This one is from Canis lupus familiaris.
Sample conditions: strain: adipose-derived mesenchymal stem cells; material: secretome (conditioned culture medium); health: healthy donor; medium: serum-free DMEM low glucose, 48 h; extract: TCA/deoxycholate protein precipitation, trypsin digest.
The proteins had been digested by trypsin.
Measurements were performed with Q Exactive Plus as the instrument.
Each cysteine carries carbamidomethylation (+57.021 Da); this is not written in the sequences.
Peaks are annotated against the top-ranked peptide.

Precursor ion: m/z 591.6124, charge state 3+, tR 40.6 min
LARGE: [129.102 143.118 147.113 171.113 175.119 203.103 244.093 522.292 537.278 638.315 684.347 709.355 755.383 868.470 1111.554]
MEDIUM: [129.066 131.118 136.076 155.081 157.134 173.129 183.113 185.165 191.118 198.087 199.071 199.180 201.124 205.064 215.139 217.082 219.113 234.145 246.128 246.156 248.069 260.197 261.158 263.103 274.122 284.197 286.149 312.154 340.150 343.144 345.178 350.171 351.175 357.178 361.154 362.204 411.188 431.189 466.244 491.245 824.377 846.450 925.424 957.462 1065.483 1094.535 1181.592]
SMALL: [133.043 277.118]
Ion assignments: {"129.102": "y1-H2O", "133.043": "immonium C(cam)", "143.118": "a2", "147.113": "y1", "171.113": "b2", "234.145": "y2", "246.128": "y4^2", "284.197": "b3", "343.144": "internal LCS-H2O", "345.178": "y3-NH3", "361.154": "internal LCS", "362.204": "y3", "491.245": "y4", "638.315": "y5", "709.355": "y6", "824.377": "y7", "925.424": "y8", "1065.483": "y10-CH4SO"}
Top candidate: AVLCSLGM[+15.9949]TDAFEQSK
Assignment confidence: 99%
Formula: C74H121N19O27S2 | Error: +1.9 ppm | Cleavages seen: 10 of 15 | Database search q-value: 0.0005 | Protein: Serpin B6 (SERPINB6, A0A8C0T7M8) | Position in protein: 304-319 | Residues the ladder does not order: A1-V2, C4-M8